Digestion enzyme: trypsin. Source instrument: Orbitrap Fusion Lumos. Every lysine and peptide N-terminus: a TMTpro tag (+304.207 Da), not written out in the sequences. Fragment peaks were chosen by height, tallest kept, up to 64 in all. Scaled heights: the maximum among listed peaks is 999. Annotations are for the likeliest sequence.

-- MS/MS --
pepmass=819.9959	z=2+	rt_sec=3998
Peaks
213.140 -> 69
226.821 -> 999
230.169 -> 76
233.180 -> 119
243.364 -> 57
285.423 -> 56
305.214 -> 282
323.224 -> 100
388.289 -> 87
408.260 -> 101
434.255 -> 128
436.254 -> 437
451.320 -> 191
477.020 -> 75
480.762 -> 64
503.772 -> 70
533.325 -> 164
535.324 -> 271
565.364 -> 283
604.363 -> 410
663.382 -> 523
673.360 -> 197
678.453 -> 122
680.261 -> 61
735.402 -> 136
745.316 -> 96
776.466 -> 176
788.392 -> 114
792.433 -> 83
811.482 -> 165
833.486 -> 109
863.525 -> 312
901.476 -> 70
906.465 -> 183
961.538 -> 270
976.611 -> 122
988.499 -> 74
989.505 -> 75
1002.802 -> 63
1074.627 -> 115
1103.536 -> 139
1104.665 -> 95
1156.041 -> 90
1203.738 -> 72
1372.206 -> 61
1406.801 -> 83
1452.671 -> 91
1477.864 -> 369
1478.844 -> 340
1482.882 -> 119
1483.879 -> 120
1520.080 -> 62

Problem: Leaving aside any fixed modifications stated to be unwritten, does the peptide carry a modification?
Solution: Nope.

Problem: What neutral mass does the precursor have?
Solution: A neutral mass of 1637.977 Da follows from (m/z − 1.00728) × 2.

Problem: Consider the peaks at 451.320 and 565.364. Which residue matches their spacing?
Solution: They sit 114.044 apart, and that matches asparagine (N) (residue mass 114.043).

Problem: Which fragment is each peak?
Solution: y1 +K at 451.320, y2 +N at 565.364, y3 +I at 678.453, y5 +GQ at 863.525, y6 +I at 976.611, y7 +Q at 1104.665, y8 +V at 1203.738, b1 +M at 436.254, b2 +V at 535.324, b3 +Q at 663.382, b4 +I at 776.466, b5 +G at 833.486, b6 +Q at 961.538, b7 +I at 1074.627, a1 at 408.260, precursor-NH3(2+) at 811.482, intact tag at 305.214

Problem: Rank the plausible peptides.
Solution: MVQIGQINK (0.99)
Probable co-eluting peptide: EVAMGNVGYQDSLDANEAIR (3+), giving b2 at 533.325, b3 at 604.363, y6 at 673.360, b4 at 735.402, y7 at 788.392, y8 at 901.476, b6 at 906.465, y10 at 1103.536